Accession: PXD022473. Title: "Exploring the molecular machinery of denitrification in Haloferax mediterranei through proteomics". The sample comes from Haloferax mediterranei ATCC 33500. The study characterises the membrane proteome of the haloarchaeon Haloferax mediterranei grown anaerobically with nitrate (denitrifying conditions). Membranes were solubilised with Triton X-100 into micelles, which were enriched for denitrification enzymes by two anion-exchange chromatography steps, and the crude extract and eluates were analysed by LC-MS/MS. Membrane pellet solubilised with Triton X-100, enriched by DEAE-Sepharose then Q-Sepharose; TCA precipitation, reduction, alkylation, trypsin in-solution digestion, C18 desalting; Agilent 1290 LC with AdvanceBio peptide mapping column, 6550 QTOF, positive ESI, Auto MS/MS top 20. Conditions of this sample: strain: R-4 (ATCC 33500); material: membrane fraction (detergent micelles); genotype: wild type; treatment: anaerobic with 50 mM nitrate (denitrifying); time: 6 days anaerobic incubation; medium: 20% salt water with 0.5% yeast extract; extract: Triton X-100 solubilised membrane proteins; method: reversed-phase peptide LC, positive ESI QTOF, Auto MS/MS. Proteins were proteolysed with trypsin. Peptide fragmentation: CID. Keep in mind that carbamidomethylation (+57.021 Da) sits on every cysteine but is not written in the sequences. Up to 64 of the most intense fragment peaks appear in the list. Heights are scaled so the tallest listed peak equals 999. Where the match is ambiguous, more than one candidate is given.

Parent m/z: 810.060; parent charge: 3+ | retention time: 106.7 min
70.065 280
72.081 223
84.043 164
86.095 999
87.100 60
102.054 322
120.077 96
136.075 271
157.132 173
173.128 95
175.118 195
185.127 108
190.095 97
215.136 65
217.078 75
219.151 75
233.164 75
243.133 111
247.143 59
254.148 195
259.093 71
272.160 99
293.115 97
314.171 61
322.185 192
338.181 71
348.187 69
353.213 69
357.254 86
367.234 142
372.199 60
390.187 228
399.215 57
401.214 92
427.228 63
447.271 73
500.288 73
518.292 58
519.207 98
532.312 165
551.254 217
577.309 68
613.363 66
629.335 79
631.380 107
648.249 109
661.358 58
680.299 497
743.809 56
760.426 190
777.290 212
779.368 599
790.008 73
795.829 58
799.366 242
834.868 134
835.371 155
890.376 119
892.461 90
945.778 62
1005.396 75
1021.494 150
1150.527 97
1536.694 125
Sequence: ALSLFVEPEYEEEIVENDFR - almost certain
Molecular formula: C110H162N24O38
Intensity explained: 77%
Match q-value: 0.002
Protein match: Phenylacetate-CoA oxygenase subunit PaaI (paaC, I3RB87)
Residues: 178-197
Organism: Haloferax mediterranei
Neutral mass: 2427.158 Da
Termini: one end was not made by the enzyme
Stretches of unproven order: A1-L2, L4-F5, P8-E11, N17-D18
Peaks accounted for:
86.095,imm L/I
779.368,y6
680.299,y5
102.054,imm E
70.065,imm P
136.075,imm Y
390.187,y6++
72.081,imm V
551.254,y4
777.290,internal PEYEEE
175.118,y1
254.148,b3-H2O
322.185,y2
760.426,b7
157.132,a2
532.312,b5
84.043,imm E-H2O
835.371,y13++ M+1
1021.494,y8
367.234,b4-H2O
834.868,y13++
1536.694,b13
890.376,y14-H2O++
243.133,internal EI
648.249,internal PEYEE
185.127,b2
631.380,b6
272.160,b3
519.207,internal EPEY
293.115,internal EY
1150.527,y9
892.461,y7
259.093,internal EE
613.363,b6-H2O
87.100,imm L/I M+1
247.143,internal FV